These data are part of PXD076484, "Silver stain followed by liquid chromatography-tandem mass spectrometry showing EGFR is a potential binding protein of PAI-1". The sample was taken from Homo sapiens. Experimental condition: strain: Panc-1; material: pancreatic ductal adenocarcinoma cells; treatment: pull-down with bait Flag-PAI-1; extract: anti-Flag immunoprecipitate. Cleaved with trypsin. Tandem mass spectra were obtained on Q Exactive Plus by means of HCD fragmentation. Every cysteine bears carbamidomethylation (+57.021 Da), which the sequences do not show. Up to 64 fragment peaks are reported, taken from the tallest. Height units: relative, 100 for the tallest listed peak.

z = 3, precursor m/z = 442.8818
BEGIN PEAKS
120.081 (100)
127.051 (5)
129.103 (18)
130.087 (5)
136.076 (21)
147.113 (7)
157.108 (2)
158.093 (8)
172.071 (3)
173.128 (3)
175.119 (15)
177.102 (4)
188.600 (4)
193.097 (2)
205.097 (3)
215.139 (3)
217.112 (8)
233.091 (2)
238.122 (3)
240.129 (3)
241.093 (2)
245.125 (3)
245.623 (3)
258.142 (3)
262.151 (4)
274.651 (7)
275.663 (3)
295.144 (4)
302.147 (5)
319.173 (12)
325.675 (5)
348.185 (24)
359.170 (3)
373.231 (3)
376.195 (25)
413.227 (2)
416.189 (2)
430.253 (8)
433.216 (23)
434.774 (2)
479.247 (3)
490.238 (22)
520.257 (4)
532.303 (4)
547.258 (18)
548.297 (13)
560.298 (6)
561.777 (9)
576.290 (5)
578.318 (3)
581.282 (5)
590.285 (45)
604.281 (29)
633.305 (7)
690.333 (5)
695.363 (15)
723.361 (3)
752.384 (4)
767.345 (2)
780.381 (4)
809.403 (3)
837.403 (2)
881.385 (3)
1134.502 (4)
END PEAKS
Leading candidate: no confident match
Precursor neutral mass: 1325.624 Da